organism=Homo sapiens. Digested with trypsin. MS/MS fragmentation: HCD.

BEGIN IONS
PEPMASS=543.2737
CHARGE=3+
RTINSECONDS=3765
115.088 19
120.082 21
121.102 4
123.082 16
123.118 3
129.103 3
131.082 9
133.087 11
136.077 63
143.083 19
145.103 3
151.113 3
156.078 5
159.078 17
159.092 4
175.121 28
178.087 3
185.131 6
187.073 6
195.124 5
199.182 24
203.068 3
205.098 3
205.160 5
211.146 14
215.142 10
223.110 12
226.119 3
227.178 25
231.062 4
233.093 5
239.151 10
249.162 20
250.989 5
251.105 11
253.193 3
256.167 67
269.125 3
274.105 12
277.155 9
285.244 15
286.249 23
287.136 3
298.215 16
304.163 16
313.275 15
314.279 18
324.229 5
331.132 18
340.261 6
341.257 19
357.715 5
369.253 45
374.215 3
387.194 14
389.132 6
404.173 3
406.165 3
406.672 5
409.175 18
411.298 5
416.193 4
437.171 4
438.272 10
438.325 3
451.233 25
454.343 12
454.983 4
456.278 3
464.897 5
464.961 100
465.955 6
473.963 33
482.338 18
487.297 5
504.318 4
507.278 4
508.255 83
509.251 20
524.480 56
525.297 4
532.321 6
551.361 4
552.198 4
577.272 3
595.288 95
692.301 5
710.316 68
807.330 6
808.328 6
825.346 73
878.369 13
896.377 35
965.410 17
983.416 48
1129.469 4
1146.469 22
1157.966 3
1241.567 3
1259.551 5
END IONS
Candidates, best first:
  AALLLYSADDSGFER (0.99)
Modified residues: none | Precursor error: +6.3 ppm | Explained intensity: 66% | Organism: Homo sapiens | Observed mass: 1626.799 Da | Residues whose order the peaks leave open: none
Assigned peaks: 595.29 -> y5, 508.26 -> y4, 825.35 -> y7, 710.32 -> y6, 256.17 -> b3, 136.08 -> Y immonium, 983.42 -> y9, 369.25 -> b4, 896.38 -> y8, 175.12 -> y1, 227.18 -> internal LL, 451.23 -> y3, 199.18 -> internal LL-28, 1146.47 -> y10, 120.08 -> F immonium, 249.16 -> internal LY-28, 143.08 -> b2, 115.09 -> a2, 341.26 -> a4, 482.34 -> b5, 159.08 -> internal SA, 965.41 -> y9-18, 304.16 -> y2, 298.22 -> internal ALL, 878.37 -> y8-18, 454.34 -> a5, 223.11 -> internal YS-28, 274.11 -> internal SAD, 251.11 -> internal YS, 131.08 -> internal SA-28, 277.16 -> internal LY, 808.33 -> y7-17, 340.26 -> internal LLL, 389.13 -> internal SADD, 807.33 -> y7-18, 187.07 -> internal AD, 185.13 -> internal AL, 692.30 -> y6-18, 411.30 -> internal ALLL, 233.09 -> internal YS-18, 1259.55 -> y11, 1129.47 -> y10-17, 437.17 -> internal YSAD, 231.06 -> internal DD, 226.12 -> y3^2, 577.27 -> y5-18, 1241.57 -> y11-18, 205.10 -> internal GF, 287.14 -> y2-17, 203.07 -> internal DS, 404.17 -> y7-18^2